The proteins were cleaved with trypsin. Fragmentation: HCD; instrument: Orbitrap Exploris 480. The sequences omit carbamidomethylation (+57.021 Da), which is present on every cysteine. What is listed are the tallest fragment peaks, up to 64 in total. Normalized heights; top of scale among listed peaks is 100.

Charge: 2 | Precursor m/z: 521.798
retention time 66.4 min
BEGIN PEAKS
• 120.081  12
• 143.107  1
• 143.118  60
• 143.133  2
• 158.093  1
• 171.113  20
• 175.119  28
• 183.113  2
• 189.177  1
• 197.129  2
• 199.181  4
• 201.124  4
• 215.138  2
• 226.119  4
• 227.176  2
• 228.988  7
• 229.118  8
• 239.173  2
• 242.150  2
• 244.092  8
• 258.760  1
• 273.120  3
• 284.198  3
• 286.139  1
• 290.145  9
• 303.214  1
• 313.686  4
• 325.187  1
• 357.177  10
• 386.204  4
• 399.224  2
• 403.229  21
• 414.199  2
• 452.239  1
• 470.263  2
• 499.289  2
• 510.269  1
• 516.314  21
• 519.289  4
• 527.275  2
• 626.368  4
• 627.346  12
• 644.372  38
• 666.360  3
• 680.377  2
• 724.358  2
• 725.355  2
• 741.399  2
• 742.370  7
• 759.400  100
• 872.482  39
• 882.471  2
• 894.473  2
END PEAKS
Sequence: GLIDQILDR (0.99)
Modifications: none
Calculated mass: 1041.5819 Da
Intensity explained: 87%
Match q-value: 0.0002
Order taken from the database: G1-L2
Fragment matches:
* 143.12 = a2
* 158.09 = y1-17
* 171.11 = b2
* 175.12 = y1
* 199.18 = int. LI-28
* 201.12 = int. ID-28
* 227.18 = int. LI
* 229.12 = int. ID
* 242.15 = int. QI
* 244.09 = int. DQ
* 273.12 = y2-17
* 284.20 = b3
* 290.15 = y2
* 313.69 = y5-18^2
* 357.18 = int. IDQ
* 386.20 = y3-17
* 399.22 = b4
* 403.23 = y3
* 470.26 = int. LIDQ
* 499.29 = y4-17
* 516.31 = y4
* 626.37 = y5-18
* 627.35 = y5-17
* 644.37 = y5
* 742.37 = y6-17
* 759.40 = y6
* 872.48 = y7